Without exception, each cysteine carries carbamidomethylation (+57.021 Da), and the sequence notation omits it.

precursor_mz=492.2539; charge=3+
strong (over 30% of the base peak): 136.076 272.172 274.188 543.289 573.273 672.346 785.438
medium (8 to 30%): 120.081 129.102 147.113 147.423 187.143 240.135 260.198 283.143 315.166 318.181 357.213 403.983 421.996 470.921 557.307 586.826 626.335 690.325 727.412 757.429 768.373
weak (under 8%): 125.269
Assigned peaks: 672.346: b6; 543.289: y5; 573.273: b5; 274.188: y2; 785.438: b7; 120.081: imm(F); 470.921: precursor-CH4SO³⁺; 690.325: y6
Interpretation: RGFPDVIM[+15.9949]PGDVR
Posterior probability: 0.90
Formula: C64H103N19O19S
Calculated mass: 1473.7398 Da
Matched intensity: 51%
Bond coverage: 5 of 12
Observed mass: 1473.740 Da
Residues whose order the peaks leave open: R1-D5, P9-D11, V12-R13

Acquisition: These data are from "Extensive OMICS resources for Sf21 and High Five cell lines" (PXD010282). Organisms in this study: Spodoptera frugiperda and Trichoplusia ni. Sample details: strain: High Five; material: cells; extract: tryptic peptides, high pH reversed-phase prefractionated; method: MaxQuant Andromeda peak list, HCD FTMS. Proteolysis was carried out with trypsin. The peak lists were processed by MaxQuant, which moves fragments of known charge to their 1+ m/z.